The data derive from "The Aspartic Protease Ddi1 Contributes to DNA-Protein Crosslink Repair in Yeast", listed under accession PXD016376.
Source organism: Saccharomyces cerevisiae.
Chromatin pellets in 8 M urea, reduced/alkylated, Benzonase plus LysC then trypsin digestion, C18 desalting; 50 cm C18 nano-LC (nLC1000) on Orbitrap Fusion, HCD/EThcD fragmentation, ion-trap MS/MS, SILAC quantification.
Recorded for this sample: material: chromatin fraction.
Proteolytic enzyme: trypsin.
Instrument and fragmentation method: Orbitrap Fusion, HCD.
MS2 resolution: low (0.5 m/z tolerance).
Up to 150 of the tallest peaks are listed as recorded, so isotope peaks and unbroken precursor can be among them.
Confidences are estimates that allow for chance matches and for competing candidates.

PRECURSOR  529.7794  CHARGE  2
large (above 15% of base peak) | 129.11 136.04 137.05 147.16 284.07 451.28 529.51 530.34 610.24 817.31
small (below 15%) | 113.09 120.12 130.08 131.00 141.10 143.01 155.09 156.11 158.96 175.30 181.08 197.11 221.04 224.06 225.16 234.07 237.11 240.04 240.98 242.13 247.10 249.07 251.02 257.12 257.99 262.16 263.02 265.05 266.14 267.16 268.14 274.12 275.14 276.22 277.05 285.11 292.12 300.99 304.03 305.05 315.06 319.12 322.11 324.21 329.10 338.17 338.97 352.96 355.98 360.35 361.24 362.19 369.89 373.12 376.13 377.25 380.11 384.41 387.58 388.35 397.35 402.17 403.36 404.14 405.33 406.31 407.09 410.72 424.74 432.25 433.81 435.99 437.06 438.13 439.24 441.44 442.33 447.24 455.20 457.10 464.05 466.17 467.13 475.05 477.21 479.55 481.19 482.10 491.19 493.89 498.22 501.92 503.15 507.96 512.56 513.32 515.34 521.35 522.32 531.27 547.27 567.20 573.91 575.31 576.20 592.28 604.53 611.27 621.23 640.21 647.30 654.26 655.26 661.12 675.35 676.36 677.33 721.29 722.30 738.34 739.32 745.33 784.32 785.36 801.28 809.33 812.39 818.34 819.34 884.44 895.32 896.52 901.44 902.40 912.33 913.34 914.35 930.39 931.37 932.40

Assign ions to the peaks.
147.16 y_1; 438.13 y_3; 567.20 y_4; 284.07 y_4^2+; 654.26 y_5; 817.31 y_6; 930.39 y_7; 242.13 b_2; 405.33 b_3; 621.23 b_5; 784.32 b_6; 129.11 y_1-H2O; 913.34 y_7-NH3; 895.32 b_7-NH3; 136.04 imm(Y); 931.37 y_7 13C

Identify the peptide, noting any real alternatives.
KLYSEYQK (prob. 99%)

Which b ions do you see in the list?
b2, b3, b5 and b6.